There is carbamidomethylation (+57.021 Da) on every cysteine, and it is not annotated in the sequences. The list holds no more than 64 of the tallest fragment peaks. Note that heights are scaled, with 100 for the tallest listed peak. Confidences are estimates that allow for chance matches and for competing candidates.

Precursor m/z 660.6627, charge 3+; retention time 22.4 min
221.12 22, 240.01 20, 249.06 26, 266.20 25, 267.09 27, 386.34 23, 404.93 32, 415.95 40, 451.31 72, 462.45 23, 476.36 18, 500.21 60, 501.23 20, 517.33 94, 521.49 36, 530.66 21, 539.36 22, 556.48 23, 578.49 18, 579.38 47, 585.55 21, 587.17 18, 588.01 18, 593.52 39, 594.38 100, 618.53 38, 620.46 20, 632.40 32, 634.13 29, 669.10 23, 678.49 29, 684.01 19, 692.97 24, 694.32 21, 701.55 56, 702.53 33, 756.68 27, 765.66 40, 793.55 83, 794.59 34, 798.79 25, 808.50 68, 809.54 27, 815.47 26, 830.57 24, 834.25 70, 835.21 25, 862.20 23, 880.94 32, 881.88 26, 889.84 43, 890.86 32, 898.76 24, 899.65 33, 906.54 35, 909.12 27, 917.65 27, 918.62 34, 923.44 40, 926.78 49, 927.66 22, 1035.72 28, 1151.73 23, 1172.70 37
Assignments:
y4: 517.33
y6: 808.50
y6²⁺: 404.93
y7: 923.44
y7²⁺: 462.45
y9²⁺: 594.38
y11²⁺: 701.55
y12²⁺: 765.66
y13²⁺: 834.25
y13³⁺: 556.48
y14²⁺: 898.76
b4: 451.31
b5: 579.38
b6: 678.49
b7: 793.55
b8: 906.54
b10: 1172.70
b10²⁺: 587.17
b15²⁺: 917.65
b7 M+1: 794.59
y6 M+1: 809.54
What it could be: {"ALEHKVDLEDYKNQQK, carrying a sodium ion in place of a proton (+21.982 Da) at an undetermined site": "90%"}

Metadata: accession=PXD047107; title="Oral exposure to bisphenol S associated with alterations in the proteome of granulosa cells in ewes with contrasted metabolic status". The sample originates from Ovis aries. The study examines how chronic oral bisphenol S exposure (0 or 50 µg/kg/day) affects the granulosa cell proteome of ewes on restricted or well-fed diets, in a 2x2 design with 4 pooled biological replicates per group. Sample conditions: strain: Ile-de-France; material: granulosa cells from preovulatory follicles; fraction: gel band 1. Proteins were cut into peptides with trypsin. Acquisition instrument: LTQ Orbitrap Velos. MS2 resolution: low (0.5 m/z tolerance).